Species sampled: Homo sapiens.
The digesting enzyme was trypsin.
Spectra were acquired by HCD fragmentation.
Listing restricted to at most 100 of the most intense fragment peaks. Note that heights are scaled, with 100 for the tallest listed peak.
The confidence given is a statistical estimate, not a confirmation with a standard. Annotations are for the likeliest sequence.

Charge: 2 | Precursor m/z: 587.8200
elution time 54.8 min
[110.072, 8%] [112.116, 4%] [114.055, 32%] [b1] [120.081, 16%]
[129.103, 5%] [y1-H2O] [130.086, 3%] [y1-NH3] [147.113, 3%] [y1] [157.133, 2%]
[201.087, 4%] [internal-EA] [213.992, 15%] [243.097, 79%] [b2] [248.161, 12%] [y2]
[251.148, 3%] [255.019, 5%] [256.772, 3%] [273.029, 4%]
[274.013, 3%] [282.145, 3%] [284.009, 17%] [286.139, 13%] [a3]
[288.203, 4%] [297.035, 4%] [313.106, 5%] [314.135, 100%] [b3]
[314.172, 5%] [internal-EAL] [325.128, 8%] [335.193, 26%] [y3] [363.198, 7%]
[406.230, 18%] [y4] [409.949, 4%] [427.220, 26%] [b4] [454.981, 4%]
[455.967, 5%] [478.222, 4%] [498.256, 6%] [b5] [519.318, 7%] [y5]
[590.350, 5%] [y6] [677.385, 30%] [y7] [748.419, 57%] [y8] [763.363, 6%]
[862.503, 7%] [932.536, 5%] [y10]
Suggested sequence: [Acetyl]-AEALASAIASTK [99%]
Explained intensity: 76%
Bonds covered: 11 of 11
Residues the ladder does not order: none